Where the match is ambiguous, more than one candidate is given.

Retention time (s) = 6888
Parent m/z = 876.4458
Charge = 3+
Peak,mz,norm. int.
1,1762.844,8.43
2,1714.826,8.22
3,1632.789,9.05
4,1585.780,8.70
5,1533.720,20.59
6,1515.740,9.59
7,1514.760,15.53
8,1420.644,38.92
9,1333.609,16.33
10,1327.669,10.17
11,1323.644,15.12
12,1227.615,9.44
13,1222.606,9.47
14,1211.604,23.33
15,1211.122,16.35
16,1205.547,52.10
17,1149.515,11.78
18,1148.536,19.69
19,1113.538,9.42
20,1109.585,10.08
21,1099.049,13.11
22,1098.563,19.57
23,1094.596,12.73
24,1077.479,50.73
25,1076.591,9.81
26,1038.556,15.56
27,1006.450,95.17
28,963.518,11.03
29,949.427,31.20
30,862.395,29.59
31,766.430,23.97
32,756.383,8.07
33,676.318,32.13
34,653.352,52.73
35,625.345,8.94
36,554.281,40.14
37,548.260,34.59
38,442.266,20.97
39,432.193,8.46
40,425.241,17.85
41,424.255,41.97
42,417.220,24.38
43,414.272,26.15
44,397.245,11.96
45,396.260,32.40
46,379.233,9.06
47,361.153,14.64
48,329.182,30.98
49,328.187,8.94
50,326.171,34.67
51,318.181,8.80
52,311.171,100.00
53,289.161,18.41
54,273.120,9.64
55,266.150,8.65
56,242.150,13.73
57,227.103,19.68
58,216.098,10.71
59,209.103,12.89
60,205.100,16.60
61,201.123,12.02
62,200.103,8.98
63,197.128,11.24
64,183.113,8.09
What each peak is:
y2+ +NR: 289.161
y3+ +Q: 417.220
y4+ +M: 548.260
y5+ +Q: 676.318
y6+ +W: 862.395
y7+ +S: 949.427
y8+ +G: 1006.450
y9+ +A: 1077.479
y11+ +GA: 1205.547
y12+ +Q: 1333.609
y13+ +S: 1420.644
y14+ +I: 1533.720
y15+ +V: 1632.789
b3+ +AGL: 242.150
b4+ +S: 329.182
b5+ +I: 442.266
b4-H2O+: 311.171
b5-H2O+: 424.255
b11-H2O+: 1076.591
a5+: 414.272
internal-LS-H2O: 183.113
internal-GAA: 200.103
internal-LS: 201.123
internal-SQ: 216.098
internal-PE: 227.103
internal-SQG: 273.120
internal-PEV: 326.171
internal-EVV: 328.187
internal-PEVV: 425.241
internal-PEVVE: 554.281
internal-PEVVEV: 653.352
Rank 1: AGLSIPEVVEVISQGAAGSWQMQNR - almost certain
Modifications: none
Chemical formula: C113H183N33O37S
Calculated monoisotopic mass: 2626.3173 Da
Mass error: -0.7 ppm
Share of listed intensity explained: 68%
Bond coverage: 16 of 24
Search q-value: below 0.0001
Protein: 3-hydroxyisobutyrate dehydrogenase (Pden_4003, A1B975)
Species: Paracoccus denitrificans
Residues whose order the peaks leave open: A1-L3, P6-E10, G15-A16, N24-R25

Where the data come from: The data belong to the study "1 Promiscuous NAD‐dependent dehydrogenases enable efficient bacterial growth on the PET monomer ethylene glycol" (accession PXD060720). The sample is from Paracoccus denitrificans SD1. Sample conditions: material: cells. Protease for the digest: trypsin. Mass spectrometer Orbitrap Exploris 480, fragmentation HCD.